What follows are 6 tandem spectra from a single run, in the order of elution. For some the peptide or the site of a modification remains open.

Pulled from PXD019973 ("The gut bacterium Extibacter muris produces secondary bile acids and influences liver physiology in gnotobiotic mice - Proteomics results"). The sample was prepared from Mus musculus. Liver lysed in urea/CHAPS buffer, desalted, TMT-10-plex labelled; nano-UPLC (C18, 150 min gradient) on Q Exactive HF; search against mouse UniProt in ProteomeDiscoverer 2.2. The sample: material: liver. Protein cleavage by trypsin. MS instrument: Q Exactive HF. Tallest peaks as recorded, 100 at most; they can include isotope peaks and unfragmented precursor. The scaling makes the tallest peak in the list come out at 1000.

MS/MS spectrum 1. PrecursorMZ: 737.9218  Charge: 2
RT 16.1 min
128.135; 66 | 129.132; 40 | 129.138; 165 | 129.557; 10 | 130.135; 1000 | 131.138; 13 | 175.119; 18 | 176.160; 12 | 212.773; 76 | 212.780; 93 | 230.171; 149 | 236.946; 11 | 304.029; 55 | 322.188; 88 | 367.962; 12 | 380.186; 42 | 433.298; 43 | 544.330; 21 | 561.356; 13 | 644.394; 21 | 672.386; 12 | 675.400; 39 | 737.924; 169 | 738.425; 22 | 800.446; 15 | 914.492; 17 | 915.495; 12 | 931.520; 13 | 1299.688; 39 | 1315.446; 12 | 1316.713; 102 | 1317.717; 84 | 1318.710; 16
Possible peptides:
1. K[TMT6plex]GEGAQNQGK[TMT6plex] | 0.65
2. [TMT6plex]-KGEGAQNQGK[TMT6plex] | 0.25
The peaks do not settle the modification site.
Species: Mus musculus
Assigned peaks (first sequence): 128.135 reporter | 129.132 reporter | 129.138 reporter | 130.135 reporter | 131.138 reporter | 230.171 whole tag | 433.298 y2 | 544.330 b3 | 561.356 y3 | 644.394 a5 | 672.386 b5 | 675.400 y4 | 737.924 parent(2+) | 738.425 parent(2+) isotope | 800.446 b6 | 914.492 b7 | 915.495 b7 isotope | 931.520 y7

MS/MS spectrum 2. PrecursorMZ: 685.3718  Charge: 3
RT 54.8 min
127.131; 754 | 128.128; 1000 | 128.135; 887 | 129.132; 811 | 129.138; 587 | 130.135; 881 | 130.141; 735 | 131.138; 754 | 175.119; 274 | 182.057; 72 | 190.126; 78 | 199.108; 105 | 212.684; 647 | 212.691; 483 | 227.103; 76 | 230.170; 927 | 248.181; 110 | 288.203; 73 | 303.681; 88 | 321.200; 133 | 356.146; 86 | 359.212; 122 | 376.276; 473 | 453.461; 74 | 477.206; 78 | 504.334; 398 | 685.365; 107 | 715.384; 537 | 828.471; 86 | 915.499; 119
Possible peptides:
1. [TMT6plex]-ELENLSPEEAAHQK[TMT6plex] picked at isotope +1 | 0.99
Chemical formula: C83[13C]8H147N21[15N]2O30
Species: Mus musculus
Assigned peaks: 127.131 reporter | 128.128 reporter | 128.135 reporter | 129.132 reporter | 129.138 reporter | 130.135 reporter | 130.141 reporter | 131.138 reporter | 230.170 whole tag | 321.200 y3(2+) | 356.146 int. PEE | 359.212 b1 | 376.276 y1 | 504.334 y2 | 715.384 b4 | 828.471 b5 | 915.499 b6

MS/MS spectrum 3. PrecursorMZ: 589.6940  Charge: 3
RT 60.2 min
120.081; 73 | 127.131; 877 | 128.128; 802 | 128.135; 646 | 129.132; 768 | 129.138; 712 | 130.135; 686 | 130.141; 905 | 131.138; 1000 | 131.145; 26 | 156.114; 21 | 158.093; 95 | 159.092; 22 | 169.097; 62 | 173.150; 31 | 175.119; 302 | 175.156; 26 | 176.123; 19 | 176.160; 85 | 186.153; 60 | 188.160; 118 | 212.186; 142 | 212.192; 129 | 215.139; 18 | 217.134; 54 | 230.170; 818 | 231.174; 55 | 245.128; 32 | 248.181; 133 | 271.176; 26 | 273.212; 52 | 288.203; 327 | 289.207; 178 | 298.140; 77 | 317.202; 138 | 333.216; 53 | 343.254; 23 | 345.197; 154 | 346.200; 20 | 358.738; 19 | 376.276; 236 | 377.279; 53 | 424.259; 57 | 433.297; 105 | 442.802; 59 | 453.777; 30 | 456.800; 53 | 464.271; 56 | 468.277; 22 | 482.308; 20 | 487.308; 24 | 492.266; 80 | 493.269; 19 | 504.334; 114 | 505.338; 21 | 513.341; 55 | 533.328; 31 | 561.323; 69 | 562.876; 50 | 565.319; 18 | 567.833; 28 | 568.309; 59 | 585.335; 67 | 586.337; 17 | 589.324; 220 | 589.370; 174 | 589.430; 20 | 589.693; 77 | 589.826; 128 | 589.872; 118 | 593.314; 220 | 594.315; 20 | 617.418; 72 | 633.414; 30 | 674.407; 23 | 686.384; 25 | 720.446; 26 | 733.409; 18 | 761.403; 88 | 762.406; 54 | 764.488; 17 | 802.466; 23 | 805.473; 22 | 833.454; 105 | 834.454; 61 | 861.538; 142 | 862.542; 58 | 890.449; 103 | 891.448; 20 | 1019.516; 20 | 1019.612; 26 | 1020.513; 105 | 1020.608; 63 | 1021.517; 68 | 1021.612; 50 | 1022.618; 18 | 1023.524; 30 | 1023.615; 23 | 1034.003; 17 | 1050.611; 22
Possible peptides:
1. [TMT6plex]-K[TMT6plex]EPVLVC[Carbamidomethyl]PPLR picked at isotope +1 | 0.75
2. [TMT6plex]-MK[TMT6plex]ESLSSIGK[TMT6plex] | 0.10
Different peptides fit this precursor.
Assigned peaks (first sequence): 127.131 reporter | 128.128 reporter | 128.135 reporter | 129.132 reporter | 129.138 reporter | 130.135 reporter | 130.141 reporter | 131.138 reporter | 131.145 reporter | 158.093 y1-NH3 | 175.119 y1 | 176.123 y1 isotope | 230.170 whole tag | 231.174 whole tag isotope | 271.176 y2-NH3 | 288.203 y2 | 358.738 b2(2+) | 456.800 b4(2+) | 482.308 y4 | 504.334 b5-H2O(2+) | 513.341 b5(2+) | 562.876 b6(2+) | 1050.611 y9

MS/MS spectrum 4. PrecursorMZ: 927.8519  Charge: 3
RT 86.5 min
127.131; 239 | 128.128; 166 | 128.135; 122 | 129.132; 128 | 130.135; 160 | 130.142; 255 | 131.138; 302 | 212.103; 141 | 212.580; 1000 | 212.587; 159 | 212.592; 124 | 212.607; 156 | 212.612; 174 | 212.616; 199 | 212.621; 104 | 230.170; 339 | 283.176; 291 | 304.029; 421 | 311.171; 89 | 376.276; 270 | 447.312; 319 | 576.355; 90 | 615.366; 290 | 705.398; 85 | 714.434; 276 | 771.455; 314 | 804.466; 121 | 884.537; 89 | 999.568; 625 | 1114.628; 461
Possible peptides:
1. [TMT6plex]-ISGQVGLDPSSGQLVPGGVVEEAK[TMT6plex] | 0.90
Chemical formula: C116[13C]8H207N29[15N]2O40
Species: Mus musculus
Peptide ends: one end was not made by the enzyme
Assigned peaks: 127.131 reporter | 128.128 reporter | 128.135 reporter | 129.132 reporter | 130.135 reporter | 130.142 reporter | 131.138 reporter | 212.103 int. PGG | 230.170 whole tag | 311.171 int. VPGG | 376.276 y1 | 447.312 y2 | 576.355 y3 | 615.366 b4 | 705.398 y4 | 714.434 b5 | 771.455 b6 | 804.466 y5 | 884.537 b7 | 999.568 b8 | 1114.628 y9

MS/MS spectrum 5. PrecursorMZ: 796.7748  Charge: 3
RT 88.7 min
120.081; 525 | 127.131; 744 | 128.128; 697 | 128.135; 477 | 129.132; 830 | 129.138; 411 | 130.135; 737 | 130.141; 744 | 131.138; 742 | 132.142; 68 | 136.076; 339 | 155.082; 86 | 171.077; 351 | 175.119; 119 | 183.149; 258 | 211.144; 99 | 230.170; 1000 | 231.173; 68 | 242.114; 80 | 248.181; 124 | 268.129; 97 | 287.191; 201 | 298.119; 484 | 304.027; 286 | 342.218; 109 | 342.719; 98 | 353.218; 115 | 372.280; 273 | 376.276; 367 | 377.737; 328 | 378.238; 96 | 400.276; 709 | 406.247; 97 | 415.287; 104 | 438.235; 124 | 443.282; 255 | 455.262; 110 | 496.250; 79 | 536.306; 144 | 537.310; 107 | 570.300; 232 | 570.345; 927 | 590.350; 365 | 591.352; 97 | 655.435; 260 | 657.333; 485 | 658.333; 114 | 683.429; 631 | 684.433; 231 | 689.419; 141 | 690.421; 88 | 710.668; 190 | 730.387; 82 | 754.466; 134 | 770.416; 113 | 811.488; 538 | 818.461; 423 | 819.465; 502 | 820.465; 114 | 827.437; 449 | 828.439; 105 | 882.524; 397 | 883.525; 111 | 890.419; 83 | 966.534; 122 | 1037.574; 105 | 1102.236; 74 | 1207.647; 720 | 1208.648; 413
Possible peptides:
1. [TMT6plex]-GLP[Oxidation]GIAGALGEP[Oxidation]GPLGISGPP[Oxidation]GAR | 0.70
Assigned peaks: 127.131 reporter | 128.128 reporter | 128.135 reporter | 129.132 reporter | 129.138 reporter | 130.135 reporter | 130.141 reporter | 131.138 reporter | 132.142 reporter isotope | 155.082 int. GP | 171.077 int. P[Oxidation]G | 175.119 y1 | 183.149 int. PL-CO | 211.144 int. PL | 230.170 whole tag | 231.173 whole tag isotope | 242.114 int. SGP | 268.129 int. P[Oxidation]GP | 287.191 b1 | 372.280 a2 | 400.276 b2 | 438.235 int. P[Oxidation]GPLG | 496.250 y5-NH3 | 570.300 y6 | 570.345 b4 | 655.435 a5 | 657.333 y7 | 658.333 y7 isotope | 683.429 b5 | 684.433 b5 isotope | 754.466 b6 | 770.416 y8 | 811.488 b7 | 827.437 y9 | 828.439 y9 isotope | 882.524 b8 | 883.525 b8 isotope | 1037.574 y11 | 1207.647 y13 | 1208.648 y13 isotope

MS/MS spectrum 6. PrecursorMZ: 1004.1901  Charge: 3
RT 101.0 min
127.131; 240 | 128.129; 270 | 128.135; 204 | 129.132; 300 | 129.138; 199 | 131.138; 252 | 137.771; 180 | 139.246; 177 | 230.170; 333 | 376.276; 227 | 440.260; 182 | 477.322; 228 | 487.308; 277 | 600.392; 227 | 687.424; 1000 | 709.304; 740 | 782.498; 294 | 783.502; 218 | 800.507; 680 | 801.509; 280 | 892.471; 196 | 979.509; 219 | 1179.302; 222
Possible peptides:
1. [TMT6plex]-LSGLSSSTSWEEVN[Deamidated]C[Carbamidomethyl]AVQDVVRK[TMT6plex] | 0.40
2. [TMT6plex]-LSGLSSSTSWEEVNC[Carbamidomethyl]AVQ[Deamidated]DVVRK[TMT6plex] | 0.15
Assigned peaks (first sequence): 127.131 reporter | 128.129 reporter | 128.135 reporter | 129.132 reporter | 129.138 reporter | 131.138 reporter | 230.170 whole tag | 376.276 y1 | 487.308 b3 | 600.392 b4 | 687.424 b5